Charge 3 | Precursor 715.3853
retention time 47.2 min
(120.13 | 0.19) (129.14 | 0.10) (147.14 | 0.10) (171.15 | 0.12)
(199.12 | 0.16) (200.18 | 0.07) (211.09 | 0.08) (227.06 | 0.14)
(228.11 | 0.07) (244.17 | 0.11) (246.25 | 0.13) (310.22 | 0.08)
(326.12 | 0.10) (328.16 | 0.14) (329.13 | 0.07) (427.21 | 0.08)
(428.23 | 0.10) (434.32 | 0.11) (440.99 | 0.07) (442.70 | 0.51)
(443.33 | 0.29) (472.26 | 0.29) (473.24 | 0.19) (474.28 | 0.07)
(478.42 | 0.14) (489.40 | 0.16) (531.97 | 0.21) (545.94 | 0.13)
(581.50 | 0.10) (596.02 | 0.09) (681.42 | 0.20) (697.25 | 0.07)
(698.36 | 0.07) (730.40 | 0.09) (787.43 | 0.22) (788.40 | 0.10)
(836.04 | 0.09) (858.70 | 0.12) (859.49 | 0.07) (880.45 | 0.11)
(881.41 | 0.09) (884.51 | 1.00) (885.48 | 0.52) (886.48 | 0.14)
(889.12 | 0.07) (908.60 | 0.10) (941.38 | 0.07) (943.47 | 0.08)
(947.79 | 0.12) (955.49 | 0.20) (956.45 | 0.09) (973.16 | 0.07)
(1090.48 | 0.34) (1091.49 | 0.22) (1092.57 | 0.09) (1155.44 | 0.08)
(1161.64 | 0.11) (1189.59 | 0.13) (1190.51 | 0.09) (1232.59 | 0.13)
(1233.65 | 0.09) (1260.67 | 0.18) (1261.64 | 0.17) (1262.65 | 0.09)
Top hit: FCGTFRPAPLVAPGNQVTLR
Estimated probability: 0.90
Modified residues: none
Monoisotopic mass: 2143.1361 Da
Error: -0.9 ppm
Explained intensity: 50%
Bond coverage: 8 of 19
Protein: Procollagen C-endopeptidase enhancer 1 (PCOLCE, Q15113)
Protein's organism: Homo sapiens
Neutral mass: 2143.134 Da
Residues the ladder does not order: F1-C2, G3-A8, N15-R20
Fragment assignments: 120.13 -> imm F, 440.99 -> b_8^2, 442.70 -> y_8^2, 478.42 -> y_9^2, 489.40 -> b_9^2, 545.94 -> b_10^2, 730.40 -> y_6, 787.43 -> y_7, 788.40 -> y_7+i, 880.45 -> b_8, 884.51 -> y_8, 885.48 -> y_8+i, 947.79 -> y_18^2, 955.49 -> y_9, 956.45 -> y_9+i, 1090.48 -> b_10, 1091.49 -> b_10+i, 1189.59 -> b_11, 1190.51 -> b_11+i, 1260.67 -> b_12, 1261.64 -> b_12+i

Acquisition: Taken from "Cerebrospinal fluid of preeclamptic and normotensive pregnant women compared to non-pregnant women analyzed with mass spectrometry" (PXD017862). organism=Homo sapiens. The sample: material: cerebrospinal fluid; clinical group: non-pregnant. Digestion of the proteins employed trypsin. Instrument = Orbitrap Fusion Lumos; fragmentation = HCD. MS2 resolution: low (0.5 m/z tolerance).